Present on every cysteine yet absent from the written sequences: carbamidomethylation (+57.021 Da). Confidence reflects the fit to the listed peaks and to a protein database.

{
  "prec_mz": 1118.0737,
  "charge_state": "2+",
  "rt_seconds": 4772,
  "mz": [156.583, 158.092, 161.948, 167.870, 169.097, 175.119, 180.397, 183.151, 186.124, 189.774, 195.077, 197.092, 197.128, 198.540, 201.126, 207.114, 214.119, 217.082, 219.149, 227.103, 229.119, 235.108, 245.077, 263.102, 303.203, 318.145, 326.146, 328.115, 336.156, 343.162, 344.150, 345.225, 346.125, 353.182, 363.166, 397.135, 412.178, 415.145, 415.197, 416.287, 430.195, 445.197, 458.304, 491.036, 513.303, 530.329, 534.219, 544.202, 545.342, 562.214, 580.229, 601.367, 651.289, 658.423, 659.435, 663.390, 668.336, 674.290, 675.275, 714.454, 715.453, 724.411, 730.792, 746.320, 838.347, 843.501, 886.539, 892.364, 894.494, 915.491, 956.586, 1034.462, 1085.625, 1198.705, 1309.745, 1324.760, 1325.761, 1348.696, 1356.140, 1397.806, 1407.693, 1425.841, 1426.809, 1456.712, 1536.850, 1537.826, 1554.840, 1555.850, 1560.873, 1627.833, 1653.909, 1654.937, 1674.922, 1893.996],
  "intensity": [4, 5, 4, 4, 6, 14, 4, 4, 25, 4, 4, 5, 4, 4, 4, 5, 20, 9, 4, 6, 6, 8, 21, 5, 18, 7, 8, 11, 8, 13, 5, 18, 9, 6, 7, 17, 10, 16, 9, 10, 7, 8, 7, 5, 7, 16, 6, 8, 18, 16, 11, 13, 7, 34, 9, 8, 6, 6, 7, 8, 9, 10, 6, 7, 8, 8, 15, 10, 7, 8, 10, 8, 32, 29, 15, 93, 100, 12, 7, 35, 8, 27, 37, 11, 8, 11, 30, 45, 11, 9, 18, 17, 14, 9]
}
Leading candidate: NVESMNYAQIELELANLGVK, 0.99
Modifications: none; Monoisotopic mass: 2234.1253 Da; Explained intensity: 28%; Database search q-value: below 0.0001; Order not fixed by the main ion series: N1-V2, A8-Q9, G18-K20
Explained peaks: 1397.806 y13; 1085.625 y10; 1198.705 y11; 186.124 a2; 214.119 b2; 303.203 y3; 530.329 y5; 1309.745 y12-17; 1674.922 y15; 343.162 b3; 601.367 y6; 1560.873 y14; 412.178 b4-18; 416.287 y4; 956.586 y9; 892.364 b8-17; 838.347 b7; 544.202 b5-17; 714.454 y7; 843.501 y8; 430.195 b4; 675.275 b6; 363.166 internal-YAQ; 513.303 y5-17; 197.092 b2-17

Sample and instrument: Enzymatic digestion was performed using trypsin. Fragment ions were generated by HCD.